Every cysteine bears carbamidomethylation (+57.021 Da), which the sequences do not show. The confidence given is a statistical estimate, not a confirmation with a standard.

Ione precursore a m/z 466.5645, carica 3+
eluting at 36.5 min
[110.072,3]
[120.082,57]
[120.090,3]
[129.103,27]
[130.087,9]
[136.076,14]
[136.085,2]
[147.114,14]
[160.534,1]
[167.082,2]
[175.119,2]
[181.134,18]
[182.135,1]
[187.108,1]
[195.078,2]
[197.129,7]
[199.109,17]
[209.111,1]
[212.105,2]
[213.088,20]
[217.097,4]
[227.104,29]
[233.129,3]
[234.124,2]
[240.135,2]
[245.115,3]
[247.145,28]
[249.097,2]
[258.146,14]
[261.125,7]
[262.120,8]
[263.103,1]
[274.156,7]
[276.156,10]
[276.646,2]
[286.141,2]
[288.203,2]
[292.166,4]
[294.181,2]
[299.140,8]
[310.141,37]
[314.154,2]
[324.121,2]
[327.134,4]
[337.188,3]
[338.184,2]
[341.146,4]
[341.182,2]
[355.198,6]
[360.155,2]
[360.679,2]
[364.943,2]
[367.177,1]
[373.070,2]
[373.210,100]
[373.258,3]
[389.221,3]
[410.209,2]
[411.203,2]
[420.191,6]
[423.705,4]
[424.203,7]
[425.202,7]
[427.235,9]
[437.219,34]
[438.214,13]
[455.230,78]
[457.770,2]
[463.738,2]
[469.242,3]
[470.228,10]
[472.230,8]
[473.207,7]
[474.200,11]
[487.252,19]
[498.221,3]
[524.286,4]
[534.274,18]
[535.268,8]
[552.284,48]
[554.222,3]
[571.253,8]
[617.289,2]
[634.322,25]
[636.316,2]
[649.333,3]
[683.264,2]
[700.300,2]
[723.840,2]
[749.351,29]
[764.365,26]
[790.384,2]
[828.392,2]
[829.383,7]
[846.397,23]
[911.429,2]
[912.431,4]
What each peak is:
147.114  y1
276.156  y2
373.210  y3
187.108  y3^2
487.252  y4
634.322  y5
749.351  y6
846.397  y7
423.705  y7^2
472.230  y8^2
292.166  b2
455.230  b3
552.284  b4
276.646  b4^2
649.333  b5
764.365  b6
911.429  b7
129.103  y1-H2O
130.087  y1-NH3
258.146  y2-H2O
355.198  y3-H2O
469.242  y4-H2O
470.228  y4-NH3
617.289  y5-NH3
828.392  y7-H2O
829.383  y7-NH3
274.156  b2-H2O
437.219  b3-H2O
534.274  b4-H2O
427.235  a3
524.286  a4
199.109  PE-CO internal
212.105  NP internal
213.088  PD internal
227.104  PE internal
233.129  YP-CO internal
234.124  FN-CO internal
261.125  YP internal
262.120  FN internal
263.103  DF internal
299.140  YY-CO internal
310.141  PPD internal
327.134  YY internal
341.146  NPE internal
360.155  PDF internal
473.207  YPPD internal
474.200  PDFN internal
571.253  PPDFN internal
700.300  PDFNPE internal
120.082  imm(F)
136.076  imm(Y)
Peptide matches: {"KYYPPDFNPEK": "99%"}
Precursor mass error: +3.8 ppm
Bonds covered: 9 of 10
Taxon: Homo sapiens
Observed mass: 1396.672 Da

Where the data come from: The biological source of the sample is Homo sapiens. Ions fragmented via HCD.